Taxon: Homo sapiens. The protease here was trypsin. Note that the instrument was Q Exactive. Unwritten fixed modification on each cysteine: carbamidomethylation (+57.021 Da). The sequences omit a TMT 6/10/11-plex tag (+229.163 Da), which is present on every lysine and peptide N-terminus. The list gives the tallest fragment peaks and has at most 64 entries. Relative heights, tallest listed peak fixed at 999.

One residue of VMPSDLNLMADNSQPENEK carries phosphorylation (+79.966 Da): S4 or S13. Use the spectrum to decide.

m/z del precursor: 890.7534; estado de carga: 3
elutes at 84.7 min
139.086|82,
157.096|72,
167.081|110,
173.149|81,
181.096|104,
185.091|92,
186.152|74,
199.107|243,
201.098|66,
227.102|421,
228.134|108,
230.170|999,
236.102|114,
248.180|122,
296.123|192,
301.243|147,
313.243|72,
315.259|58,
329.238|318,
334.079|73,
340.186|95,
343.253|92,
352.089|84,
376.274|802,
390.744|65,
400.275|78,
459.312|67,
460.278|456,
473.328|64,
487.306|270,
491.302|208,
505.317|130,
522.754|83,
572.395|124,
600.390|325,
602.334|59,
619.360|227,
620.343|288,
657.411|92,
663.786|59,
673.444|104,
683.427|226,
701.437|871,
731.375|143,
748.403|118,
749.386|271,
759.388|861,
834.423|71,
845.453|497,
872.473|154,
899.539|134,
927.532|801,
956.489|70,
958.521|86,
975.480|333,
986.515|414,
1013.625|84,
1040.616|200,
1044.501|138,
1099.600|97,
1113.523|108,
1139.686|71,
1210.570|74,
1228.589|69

S13 accounts for b5 at 759.388, b6 at 872.473 and b7 at 986.515, which S4 cannot do. The answer is S13, corresponding to VMPSDLNLMADNS[Phospho]QPENEK.

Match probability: 99%
Assigned peaks: 230.17 intact tag, 301.24 a1, 329.24 b1, 376.27 y1, 460.28 b2, 487.31 y2-H2O, 505.32 y2, 602.33 y3-NH3, 619.36 y3, 731.38 y4-NH3, 748.40 y4, 759.39 b5, 845.45 y5, 872.47 b6, 956.49 y6-NH3, 958.52 a7, 986.52 b7, 1099.60 b8